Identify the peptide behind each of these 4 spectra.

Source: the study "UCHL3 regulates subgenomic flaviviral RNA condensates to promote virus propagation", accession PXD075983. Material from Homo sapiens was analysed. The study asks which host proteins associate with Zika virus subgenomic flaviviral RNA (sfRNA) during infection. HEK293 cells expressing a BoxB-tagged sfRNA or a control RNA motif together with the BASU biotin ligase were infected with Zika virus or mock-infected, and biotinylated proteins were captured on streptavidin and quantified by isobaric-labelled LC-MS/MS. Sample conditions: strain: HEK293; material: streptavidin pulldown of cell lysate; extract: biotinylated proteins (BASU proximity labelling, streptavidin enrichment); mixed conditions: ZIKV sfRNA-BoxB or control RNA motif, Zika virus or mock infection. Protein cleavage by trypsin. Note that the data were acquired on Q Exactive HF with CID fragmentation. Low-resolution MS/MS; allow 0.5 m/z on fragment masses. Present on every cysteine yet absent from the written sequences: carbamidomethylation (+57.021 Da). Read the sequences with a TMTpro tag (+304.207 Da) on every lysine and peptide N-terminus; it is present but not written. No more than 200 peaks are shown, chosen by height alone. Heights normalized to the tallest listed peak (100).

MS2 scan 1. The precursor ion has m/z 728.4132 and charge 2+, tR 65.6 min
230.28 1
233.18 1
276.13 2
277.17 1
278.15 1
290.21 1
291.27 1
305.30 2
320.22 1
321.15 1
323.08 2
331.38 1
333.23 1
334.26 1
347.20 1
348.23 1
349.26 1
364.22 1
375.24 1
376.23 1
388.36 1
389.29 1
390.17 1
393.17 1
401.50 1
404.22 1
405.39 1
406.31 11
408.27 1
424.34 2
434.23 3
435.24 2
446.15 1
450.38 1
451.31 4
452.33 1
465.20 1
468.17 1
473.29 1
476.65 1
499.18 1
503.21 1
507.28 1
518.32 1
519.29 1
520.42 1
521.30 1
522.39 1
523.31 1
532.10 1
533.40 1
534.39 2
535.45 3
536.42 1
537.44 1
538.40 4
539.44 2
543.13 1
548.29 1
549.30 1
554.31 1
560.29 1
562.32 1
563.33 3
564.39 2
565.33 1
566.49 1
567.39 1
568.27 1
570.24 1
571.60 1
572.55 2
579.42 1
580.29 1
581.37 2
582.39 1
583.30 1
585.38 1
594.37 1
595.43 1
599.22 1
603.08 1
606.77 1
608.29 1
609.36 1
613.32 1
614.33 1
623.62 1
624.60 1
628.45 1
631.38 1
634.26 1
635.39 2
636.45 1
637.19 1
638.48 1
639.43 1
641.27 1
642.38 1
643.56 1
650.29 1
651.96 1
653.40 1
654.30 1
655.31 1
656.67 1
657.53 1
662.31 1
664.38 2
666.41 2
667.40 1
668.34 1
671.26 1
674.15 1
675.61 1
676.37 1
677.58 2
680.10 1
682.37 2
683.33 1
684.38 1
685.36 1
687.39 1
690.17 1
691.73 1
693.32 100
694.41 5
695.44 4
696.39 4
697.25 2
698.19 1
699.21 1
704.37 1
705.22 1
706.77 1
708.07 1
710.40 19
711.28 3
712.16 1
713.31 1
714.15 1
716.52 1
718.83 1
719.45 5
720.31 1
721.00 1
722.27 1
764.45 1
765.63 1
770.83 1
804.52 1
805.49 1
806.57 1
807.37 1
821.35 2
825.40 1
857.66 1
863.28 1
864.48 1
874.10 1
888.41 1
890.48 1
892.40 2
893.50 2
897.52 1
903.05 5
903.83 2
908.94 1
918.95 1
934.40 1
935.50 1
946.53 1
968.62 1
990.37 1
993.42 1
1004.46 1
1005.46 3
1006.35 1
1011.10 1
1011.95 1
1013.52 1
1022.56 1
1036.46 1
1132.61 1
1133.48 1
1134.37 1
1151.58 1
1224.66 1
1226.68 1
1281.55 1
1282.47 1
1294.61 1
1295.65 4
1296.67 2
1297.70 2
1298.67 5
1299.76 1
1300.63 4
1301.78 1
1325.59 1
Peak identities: 451.31 y1+ +K, 563.33 b2+ +EE, 406.31 a1+, 535.45 a2+, 719.45 precursor-H2O++, 452.33 y1+ iso1
Candidates:
* EEEEAIK, 0.90
Elemental formula: C51[13C]14H108N10[15N]4O22 | Intensity explained: 8% | Protein: E3 ubiquitin-protein ligase MYCBP2 (MYCBP2, O75592) | Observed mass: 1454.812 Da | Order taken from the database: E1-E2, E3-I6

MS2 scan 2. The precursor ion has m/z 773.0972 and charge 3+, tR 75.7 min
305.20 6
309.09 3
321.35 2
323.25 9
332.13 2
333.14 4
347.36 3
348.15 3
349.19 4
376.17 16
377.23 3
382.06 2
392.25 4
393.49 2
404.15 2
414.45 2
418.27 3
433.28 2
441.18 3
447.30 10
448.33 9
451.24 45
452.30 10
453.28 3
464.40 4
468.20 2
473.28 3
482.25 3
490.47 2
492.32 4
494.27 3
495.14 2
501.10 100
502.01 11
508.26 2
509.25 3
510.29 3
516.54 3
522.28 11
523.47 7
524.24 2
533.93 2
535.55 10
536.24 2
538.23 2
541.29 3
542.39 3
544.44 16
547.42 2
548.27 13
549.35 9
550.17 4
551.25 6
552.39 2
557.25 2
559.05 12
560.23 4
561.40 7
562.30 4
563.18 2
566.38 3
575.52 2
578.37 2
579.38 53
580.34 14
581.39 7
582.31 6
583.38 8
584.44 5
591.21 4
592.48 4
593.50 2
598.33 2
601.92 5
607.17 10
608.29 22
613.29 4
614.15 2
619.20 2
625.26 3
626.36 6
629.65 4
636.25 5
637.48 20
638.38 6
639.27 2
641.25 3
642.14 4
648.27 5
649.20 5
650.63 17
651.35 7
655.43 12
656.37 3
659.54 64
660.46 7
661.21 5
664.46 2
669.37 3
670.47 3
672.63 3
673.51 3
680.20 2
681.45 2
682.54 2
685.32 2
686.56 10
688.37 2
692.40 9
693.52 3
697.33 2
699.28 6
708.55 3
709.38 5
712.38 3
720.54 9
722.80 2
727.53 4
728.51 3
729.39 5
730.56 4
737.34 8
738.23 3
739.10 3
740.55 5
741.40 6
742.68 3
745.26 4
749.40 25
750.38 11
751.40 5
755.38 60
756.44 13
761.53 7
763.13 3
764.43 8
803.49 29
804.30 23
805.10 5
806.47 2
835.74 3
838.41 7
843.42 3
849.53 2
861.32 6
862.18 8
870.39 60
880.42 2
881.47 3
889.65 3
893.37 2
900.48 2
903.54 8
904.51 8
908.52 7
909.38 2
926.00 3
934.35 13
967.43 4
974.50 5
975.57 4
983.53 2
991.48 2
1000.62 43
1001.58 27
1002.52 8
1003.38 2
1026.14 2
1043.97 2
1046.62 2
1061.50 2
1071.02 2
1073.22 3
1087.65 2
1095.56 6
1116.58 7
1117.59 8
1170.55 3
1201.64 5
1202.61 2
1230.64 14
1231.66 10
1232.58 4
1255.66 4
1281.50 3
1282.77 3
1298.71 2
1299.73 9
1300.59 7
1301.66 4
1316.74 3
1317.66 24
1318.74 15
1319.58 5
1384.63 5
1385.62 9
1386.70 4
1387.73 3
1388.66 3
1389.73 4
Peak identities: 451.24 y1+ +K, 522.28 y2+ +A, 579.38 y3+ +G, 692.40 y4+ +L, 806.47 y5+ +N, 903.54 y6+ +P, 1000.62 y7+ +P, 501.10 y7++, 1087.65 y8+ +S, 544.44 y8++, 1201.64 y9+ +N, 648.27 b3+ +QQS, 749.40 b4+ +T, 974.50 b6+ +PQ, 1116.58 b8+ +AA, 559.05 b8++, 1230.64 b9+ +N, 1317.66 b10+ +S, 659.54 b10++, 870.39 b14++, 535.55 y8-H2O++, 452.30 y1+ iso1, 580.34 y3+ iso1, 693.52 y4+ iso1, 750.38 b4+ iso1, 975.57 b6+ iso1, 1001.58 y7+ iso1, 1202.61 y9+ iso1, 1231.66 b9+ iso1, 1318.74 b10+ iso1
Candidates:
* QQSTPQAANSPPNLGAK, 0.99
Elemental formula: C87[13C]14H167N25[15N]4O32 | Intensity explained: 41% | Protein: Lysine-specific demethylase 3A (KDM3A, Q9Y4C1) | Observed mass: 2316.270 Da | Order taken from the database: Q1-S3, P5-Q6

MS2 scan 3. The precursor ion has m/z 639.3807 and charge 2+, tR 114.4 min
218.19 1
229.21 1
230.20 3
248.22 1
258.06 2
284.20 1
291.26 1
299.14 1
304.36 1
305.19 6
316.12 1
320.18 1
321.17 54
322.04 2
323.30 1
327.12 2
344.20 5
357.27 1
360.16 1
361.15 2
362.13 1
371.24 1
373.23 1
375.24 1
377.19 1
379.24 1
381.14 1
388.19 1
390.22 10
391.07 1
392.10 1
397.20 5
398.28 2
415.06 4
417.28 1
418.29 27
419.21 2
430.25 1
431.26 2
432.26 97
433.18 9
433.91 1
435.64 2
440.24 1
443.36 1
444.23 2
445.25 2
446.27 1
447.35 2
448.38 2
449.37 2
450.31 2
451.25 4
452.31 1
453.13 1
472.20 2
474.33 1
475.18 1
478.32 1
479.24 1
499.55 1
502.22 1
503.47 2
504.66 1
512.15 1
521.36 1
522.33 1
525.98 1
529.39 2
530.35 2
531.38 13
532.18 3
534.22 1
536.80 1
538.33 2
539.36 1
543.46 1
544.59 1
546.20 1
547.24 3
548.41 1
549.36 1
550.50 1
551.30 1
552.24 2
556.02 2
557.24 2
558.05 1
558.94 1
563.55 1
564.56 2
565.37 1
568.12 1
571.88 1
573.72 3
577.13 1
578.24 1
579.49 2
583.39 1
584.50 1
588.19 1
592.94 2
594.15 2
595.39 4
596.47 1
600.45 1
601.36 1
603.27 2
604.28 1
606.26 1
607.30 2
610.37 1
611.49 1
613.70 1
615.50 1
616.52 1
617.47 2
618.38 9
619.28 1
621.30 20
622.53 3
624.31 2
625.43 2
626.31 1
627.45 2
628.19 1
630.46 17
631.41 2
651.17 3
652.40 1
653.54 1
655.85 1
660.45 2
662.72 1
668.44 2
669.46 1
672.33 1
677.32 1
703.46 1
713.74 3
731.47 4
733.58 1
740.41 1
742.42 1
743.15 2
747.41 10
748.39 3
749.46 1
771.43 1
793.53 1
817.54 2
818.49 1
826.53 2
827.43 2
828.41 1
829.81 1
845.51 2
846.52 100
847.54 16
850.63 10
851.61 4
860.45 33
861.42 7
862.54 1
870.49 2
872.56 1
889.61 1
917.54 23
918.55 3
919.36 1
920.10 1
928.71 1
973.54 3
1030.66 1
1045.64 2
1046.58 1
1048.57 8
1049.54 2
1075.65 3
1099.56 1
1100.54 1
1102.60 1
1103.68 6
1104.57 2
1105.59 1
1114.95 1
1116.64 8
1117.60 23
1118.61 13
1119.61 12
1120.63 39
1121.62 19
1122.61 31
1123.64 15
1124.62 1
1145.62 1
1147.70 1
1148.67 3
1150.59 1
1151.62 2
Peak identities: 361.15 y2+ +WR, 432.26 y3+ +A, 547.24 y4+ +D, 660.45 y5+ +L, 747.41 y6+ +S, 860.45 y7+ +I, 418.29 b1+ +I, 531.38 b2+ +I, 618.38 b3+ +S, 731.47 b4+ +L, 846.52 b5+ +D, 917.54 b6+ +A, 1103.68 b7+ +W, 344.20 y2-NH3+, 390.22 a1+, 1075.65 a7+, 630.46 precursor-H2O++, 419.21 b1+ iso1, 433.18 y3+ iso1, 548.41 y4+ iso1, 619.28 b3+ iso1, 748.39 y6+ iso1, 847.54 b5+ iso1, 861.42 y7+ iso1, 918.55 b6+ iso1, 1104.57 b7+ iso1
Candidates:
* IISLDAWR, 0.99
Elemental formula: C53[13C]7H97N13[15N]2O15 | Intensity explained: 45% | Protein: 5'-3' exoribonuclease 1 (XRN1, Q8IZH2) | Observed mass: 1276.747 Da | Order taken from the database: none

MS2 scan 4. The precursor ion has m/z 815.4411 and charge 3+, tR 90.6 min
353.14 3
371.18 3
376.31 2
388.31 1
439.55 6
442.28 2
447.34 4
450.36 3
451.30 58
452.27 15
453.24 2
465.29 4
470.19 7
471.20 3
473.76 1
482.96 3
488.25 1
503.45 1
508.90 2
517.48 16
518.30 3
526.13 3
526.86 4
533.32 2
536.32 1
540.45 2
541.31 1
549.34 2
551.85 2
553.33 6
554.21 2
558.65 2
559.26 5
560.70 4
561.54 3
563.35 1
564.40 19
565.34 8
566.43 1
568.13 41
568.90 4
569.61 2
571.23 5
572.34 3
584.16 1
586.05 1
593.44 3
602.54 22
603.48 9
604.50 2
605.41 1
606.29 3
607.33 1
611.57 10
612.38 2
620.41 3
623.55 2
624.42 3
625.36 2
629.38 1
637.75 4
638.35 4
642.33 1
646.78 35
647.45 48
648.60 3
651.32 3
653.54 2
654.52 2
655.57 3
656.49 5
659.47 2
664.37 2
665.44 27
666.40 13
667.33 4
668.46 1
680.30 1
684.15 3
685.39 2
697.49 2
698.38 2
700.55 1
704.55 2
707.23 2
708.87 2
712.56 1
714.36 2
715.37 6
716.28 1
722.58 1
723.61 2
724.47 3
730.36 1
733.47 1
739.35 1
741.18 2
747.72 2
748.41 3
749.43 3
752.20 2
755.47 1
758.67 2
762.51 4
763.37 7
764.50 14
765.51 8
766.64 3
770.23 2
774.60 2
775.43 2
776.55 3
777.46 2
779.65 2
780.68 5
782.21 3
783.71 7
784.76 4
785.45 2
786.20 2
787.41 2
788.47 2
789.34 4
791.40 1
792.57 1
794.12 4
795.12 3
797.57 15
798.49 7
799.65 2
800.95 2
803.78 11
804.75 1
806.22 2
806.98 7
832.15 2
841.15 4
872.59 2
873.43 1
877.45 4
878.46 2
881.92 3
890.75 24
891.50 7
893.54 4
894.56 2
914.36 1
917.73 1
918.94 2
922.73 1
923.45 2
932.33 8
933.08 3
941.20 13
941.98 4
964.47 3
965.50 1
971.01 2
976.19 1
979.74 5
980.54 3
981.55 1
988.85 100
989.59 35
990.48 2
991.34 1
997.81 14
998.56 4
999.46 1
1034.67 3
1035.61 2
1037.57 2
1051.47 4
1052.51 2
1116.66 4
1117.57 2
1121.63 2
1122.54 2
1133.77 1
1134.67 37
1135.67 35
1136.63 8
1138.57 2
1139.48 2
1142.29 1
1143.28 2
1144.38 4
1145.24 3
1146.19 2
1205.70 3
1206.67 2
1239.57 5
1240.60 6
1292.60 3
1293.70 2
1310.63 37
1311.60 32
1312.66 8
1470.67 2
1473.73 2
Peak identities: 451.30 y1+ +K, 564.40 y2+ +I, 665.44 y3+ +T, 764.50 y4+ +V, 893.54 y5+ +E, 1134.67 y8+ +PGS, 568.13 y8++, 1205.70 y9+ +A, 533.32 b2+ +DL, 748.41 b4+ +SQ, 877.45 b5+ +E, 964.47 b6+ +S, 1051.47 b7+ +S, 1239.57 b9+ +ST, 1310.63 b10+ +A, 890.75 b15++, 941.20 b16++ +T, 997.81 b17++ +I, 1116.66 y8-H2O+, 611.57 b9-H2O++, 646.78 b10-H2O++, 932.33 b16-H2O++ or b16-NH3++, 452.27 y1+ iso1, 565.34 y2+ iso1, 666.40 y3+ iso1, 765.51 y4+ iso1, 878.46 b5+ iso1, 894.56 y5+ iso1, 965.50 b6+ iso1, 1052.51 b7+ iso1, 1117.57 y8-H2O+ iso1, 1206.67 y9+ iso1, 1311.60 b10+ iso1
Candidates:
* DLSQESSSTAPGSEVTIK, 0.99
Elemental formula: C91[13C]14H176N22[15N]4O39 | Intensity explained: 39% | Protein: Nuclear receptor coactivator 2 (NCOA2, Q15596) | Observed mass: 2443.301 Da | Order taken from the database: D1-L2, S3-Q4, S8-T9, P11-S13